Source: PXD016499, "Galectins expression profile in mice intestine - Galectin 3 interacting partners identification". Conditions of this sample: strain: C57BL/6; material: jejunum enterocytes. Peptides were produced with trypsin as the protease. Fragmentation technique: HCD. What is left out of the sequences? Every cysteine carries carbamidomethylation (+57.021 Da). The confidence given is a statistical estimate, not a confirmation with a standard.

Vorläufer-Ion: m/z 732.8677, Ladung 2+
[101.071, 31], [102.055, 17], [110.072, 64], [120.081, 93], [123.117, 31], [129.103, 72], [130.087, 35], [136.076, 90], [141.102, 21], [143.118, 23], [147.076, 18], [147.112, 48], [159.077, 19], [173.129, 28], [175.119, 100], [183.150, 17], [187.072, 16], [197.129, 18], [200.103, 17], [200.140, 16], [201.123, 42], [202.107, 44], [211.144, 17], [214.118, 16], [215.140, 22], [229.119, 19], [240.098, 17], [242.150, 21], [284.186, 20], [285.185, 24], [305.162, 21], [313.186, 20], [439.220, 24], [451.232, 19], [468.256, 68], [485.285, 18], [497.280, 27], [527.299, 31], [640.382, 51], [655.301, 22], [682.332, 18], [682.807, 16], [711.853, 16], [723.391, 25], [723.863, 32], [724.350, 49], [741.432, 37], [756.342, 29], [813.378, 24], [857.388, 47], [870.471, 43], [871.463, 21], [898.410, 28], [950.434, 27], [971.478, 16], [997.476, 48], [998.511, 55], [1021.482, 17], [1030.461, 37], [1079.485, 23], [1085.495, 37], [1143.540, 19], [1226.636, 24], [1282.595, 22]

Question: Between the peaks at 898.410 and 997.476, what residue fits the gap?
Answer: The step is 99.066; valine (V) has residue mass 99.068 and matches it.

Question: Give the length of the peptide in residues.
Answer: A total of 12 residues.

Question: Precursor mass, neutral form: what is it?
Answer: It is 1463.721 Da, since (m/z − 1.00728) × 2 gives that value.

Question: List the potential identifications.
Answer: (+26)-RGLDVSSCEIFR 85% or none of these 15%

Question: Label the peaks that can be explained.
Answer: 175.119 is y1, 724.350 is y5, 898.410 is y7, 997.476 is y8, 1282.595 is y11, 468.256 is b4, 1030.461 is b9, 1143.540 is b10, 305.162 is y2-17, 451.232 is b4-17, 723.391 is b7-18, 723.863 is prec-18^2, 102.055 is imm E, 120.081 is imm F

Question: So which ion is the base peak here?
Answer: Assignment for m/z 175.119: y1, i.e. the last residue (R), charge 1+.